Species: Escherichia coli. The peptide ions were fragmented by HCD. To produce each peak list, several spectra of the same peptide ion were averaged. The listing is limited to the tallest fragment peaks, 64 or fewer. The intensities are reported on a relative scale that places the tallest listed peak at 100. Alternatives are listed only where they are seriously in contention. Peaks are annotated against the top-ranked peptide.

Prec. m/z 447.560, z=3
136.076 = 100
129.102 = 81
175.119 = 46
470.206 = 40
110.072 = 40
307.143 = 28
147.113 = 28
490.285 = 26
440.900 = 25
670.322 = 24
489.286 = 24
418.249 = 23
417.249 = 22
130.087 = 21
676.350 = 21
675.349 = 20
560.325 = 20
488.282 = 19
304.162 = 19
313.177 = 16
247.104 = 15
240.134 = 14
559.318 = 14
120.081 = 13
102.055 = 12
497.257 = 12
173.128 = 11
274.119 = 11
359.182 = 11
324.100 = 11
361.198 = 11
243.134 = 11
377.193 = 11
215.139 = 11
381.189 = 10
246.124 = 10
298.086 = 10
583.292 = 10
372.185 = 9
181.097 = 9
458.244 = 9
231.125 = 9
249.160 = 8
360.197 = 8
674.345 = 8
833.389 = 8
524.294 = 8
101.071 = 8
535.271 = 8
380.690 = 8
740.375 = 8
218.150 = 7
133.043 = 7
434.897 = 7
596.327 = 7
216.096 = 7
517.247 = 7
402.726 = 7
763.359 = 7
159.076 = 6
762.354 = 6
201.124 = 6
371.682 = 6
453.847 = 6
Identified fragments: 147.11 = y1 | 307.14 = y2 | 470.21 = y3 | 583.29 = y4 | 670.32 = y5 | 833.39 = y6 | 129.10 = y1-H2O | 130.09 = y1-NH3 | 240.13 = b2-H2O | 377.19 = b3-H2O | 740.38 = b6-H2O | 102.06 = a1 | 110.07 = immonium H | 133.04 = immonium C(cam) | 136.08 = immonium Y
Peptide candidates:
  EKHLYSIYC[Carbamidomethyl]K | 99%
PTMs: carbamidomethylation on C9 | Chemical formula: C61H93N15O17S | Theoretical neutral mass: 1339.6595 Da | Share of listed intensity explained: 41% | Cleavages seen: 6 of 9 | Protein: Bifunctional (p)ppGpp synthase/hydrolase SpoT (spoT, P0AG24) | Residues: 237-246 | Protein's organism: Escherichia coli | Stretches of unproven order: E1-L4